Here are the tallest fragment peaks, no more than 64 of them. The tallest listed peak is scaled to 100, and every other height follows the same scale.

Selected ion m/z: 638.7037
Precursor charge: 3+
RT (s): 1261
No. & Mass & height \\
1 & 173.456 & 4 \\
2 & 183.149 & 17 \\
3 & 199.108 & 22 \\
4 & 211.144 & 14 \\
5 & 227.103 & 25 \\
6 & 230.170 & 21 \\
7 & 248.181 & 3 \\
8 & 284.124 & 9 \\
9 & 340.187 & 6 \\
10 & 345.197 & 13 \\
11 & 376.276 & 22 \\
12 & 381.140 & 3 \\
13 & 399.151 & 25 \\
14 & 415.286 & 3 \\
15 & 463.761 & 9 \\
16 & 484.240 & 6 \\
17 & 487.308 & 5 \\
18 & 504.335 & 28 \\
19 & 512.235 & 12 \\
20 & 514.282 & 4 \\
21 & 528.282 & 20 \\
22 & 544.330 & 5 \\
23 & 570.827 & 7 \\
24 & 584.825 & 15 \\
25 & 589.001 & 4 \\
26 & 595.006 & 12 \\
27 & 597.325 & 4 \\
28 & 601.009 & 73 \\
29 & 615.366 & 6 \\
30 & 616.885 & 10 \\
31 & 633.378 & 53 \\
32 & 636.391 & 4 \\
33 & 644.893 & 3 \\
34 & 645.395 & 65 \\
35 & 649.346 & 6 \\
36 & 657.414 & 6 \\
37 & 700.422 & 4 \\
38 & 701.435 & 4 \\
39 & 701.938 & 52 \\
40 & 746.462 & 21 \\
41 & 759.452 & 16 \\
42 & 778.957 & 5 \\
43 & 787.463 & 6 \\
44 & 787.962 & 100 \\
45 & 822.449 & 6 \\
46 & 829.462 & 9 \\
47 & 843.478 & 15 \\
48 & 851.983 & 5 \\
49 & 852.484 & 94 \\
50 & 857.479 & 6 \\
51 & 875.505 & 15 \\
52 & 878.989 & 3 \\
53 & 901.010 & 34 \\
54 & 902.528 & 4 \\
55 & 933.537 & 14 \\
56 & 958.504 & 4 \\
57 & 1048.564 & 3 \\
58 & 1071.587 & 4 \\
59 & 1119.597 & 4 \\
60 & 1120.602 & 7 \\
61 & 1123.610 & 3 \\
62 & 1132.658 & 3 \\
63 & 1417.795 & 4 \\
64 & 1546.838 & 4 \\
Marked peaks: 376.276 y1 +K[TMT6plex], 504.335 y2 +Q, 633.378 y3 +E, 746.462 y4 +I, 875.505 y5 +E, 616.885 y6++ +K[TMT6plex], 645.395 y7++ +G, 701.938 y8++ +L, 759.452 y9++ +D, 787.962 y10++ +G, 852.484 y11++ +E, 901.010 y12++ +P, 601.009 y12+++, 211.144 b2 +LP, 340.187 b3 +E, 512.235 b5 +GD, 584.825 b9++, 487.308 y2-NH3, 615.366 y3-H2O, 636.391 y7-H2O++, 778.957 y10-H2O++, 843.478 y11-H2O++, 183.149 a2, 484.240 a5, 199.108 PE-CO internal, 227.103 PE internal, 284.124 PEG internal, 399.151 PEGD internal, 415.286 GK[TMT6plex] internal, 544.330 GK[TMT6plex]E internal, 657.414 LGK[TMT6plex]E internal, 230.170 whole tag
Possible sequences:
- LPEGDLGK[TMT6plex]EIEQK[TMT6plex] [99%]
Monoisotopic mass: 1913.0875 Da; Cleavages seen: 12 of 12; Precursor neutral mass: 1913.089 Da; Order not shown by the fragments: none

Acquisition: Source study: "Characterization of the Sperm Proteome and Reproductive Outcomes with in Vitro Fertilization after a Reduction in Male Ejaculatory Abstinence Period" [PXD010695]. Material from Homo sapiens was analysed. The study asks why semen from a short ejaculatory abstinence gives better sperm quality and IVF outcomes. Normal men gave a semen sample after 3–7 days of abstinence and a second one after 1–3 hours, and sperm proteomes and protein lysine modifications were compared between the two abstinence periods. Experimental condition: material: sperm from semen; clinical group: normal. The proteins had been digested by trypsin. Note that the data were acquired on Orbitrap Fusion with HCD fragmentation.